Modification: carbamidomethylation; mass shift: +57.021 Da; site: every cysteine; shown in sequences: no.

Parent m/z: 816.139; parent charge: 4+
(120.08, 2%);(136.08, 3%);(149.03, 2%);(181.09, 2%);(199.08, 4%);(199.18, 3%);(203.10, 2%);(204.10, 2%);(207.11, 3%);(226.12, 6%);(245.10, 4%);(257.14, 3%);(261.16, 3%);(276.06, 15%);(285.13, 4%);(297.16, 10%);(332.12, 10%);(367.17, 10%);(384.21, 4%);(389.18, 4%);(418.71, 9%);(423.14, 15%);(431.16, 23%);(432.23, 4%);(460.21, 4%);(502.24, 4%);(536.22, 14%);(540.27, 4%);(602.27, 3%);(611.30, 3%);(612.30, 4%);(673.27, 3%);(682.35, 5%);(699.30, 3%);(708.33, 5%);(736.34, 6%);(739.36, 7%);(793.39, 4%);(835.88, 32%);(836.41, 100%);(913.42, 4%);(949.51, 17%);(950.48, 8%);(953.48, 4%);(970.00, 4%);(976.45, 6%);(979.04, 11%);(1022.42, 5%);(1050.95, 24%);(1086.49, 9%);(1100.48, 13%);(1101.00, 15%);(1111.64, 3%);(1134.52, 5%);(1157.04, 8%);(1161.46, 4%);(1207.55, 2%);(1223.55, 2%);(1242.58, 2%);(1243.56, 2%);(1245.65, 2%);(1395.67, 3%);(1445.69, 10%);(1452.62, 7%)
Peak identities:
| m/z | ion |
|---|---|
| 120.08 | Imm-F |
| 226.12 | int. GAP |
| 245.10 | int. PM(ox) |
| 261.16 | int. FI |
| 276.06 | b2 |
| 418.71 | y8^2 |
| 423.14 | b3 |
| 431.16 | int. PM(ox)AD |
| 536.22 | b4 |
| 540.27 | y4 |
| 611.30 | y5 |
| 682.35 | y6 |
| 739.36 | y7 |
| 835.88 | b15^2 |
| 836.41 | y8 |
| 949.51 | y9 |
| 1050.95 | b19^2 |
| 1100.48 | b20^2 |
| 1134.52 | b9 |
| 1157.04 | b21^2 |
Best match: DCFIIYQGHHGDVGAPM(ox)ADVILPGAAYTEK
Match probability: 90%
Intensity explained: 59%
Bonds covered: 13 of 29
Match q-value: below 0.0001
Residues the ladder does not order: D1-C2, I5-H9, H10-A15, P16-D19, Y27-K30

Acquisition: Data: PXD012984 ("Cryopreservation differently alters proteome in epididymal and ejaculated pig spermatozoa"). This one is from Sus scrofa domesticus. The sample: material: spermatozoa. Enzymatic digestion was performed using trypsin. The mass spectrometer was TripleTOF 5600.